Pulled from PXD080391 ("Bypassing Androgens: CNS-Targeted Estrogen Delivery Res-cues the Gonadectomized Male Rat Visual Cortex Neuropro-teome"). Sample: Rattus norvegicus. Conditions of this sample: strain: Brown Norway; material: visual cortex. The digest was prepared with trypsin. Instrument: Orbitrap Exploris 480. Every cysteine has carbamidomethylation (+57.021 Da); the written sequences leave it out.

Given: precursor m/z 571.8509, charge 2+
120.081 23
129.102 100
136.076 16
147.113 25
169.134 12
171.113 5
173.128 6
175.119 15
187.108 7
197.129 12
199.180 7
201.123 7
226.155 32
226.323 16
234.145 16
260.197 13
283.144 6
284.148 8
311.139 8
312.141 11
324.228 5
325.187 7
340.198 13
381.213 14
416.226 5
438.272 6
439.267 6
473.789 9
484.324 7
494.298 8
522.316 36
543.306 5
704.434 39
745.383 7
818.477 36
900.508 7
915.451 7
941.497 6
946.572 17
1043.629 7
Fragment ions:
| m/z | ion |
|---|---|
| 129.102 | y1-H2O+ |
| 704.434 | y6+ |
| 522.316 | y9++ |
| 818.477 | y7+ |
| 226.155 | PK internal |
| 147.113 | y1+ |
| 120.081 | imm. F |
| 946.572 | y8+ |
| 234.145 | y2+ |
| 381.213 | y3+ |
| 340.198 | PKN internal |
| 197.129 | b2+ |
| 169.134 | a2+ |
| 473.789 | y8++ |
| 494.298 | y4+ |
| 1043.629 | y9+ |
| 325.187 | NPI internal |
| 439.267 | b4+ |
| 438.272 | NPII internal |
| 324.228 | PII internal |
Best hit: VPKNPIIFSK
Probability correct: 99%
Calculated mass: 1141.6859 Da
Share of listed intensity explained: 72%
Neutral mass: 1141.687 Da
Order taken from the database: P5-I6